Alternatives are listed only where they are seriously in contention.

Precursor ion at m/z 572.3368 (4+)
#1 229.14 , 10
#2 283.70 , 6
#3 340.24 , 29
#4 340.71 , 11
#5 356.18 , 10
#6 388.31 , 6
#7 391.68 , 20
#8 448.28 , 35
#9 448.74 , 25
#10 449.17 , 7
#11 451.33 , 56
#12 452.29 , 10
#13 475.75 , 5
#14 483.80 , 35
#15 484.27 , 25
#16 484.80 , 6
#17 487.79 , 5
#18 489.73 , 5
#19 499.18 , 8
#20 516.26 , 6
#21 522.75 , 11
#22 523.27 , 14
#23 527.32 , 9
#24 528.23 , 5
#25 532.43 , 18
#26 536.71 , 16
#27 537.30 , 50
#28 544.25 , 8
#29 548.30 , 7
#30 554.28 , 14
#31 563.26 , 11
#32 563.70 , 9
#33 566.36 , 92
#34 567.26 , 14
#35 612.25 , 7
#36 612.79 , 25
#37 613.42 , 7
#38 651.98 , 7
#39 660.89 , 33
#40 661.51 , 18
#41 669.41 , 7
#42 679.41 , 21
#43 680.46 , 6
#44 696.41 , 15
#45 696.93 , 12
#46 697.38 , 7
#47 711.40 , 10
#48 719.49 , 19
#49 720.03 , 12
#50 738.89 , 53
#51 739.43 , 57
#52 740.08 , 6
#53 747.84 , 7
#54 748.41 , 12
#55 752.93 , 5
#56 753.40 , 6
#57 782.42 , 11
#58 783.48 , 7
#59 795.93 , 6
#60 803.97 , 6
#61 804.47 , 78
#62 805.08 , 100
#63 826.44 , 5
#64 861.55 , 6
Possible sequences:
1) (+304.21)-ATYAALAQELTGIIDK(+304.21) (99%)
Mass error: +2.3 ppm; Intensity explained: 41%
Labelled peaks: 283.70 y2++; 340.24 y3++; 451.33 y1+; 452.29 y1+ 13C; 532.43 y7++; 566.36 y2+; 567.26 y2+ 13C; 660.89 y9++; 679.41 y3+; 680.46 y3+ 13C; 696.41 y10++; 711.40 b4+; 719.49 b11++; 738.89 b12-H2O++; 752.93 y11++; 782.42 b5+; 783.48 b5+ 13C; 804.47 b13++

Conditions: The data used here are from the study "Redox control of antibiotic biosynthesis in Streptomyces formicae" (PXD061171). Derived from Streptomyces formicae. Digestion was done with trypsin. Acquisition details: instrument Orbitrap Eclipse, fragmentation CID. Fragment tolerance: 0.5 m/z.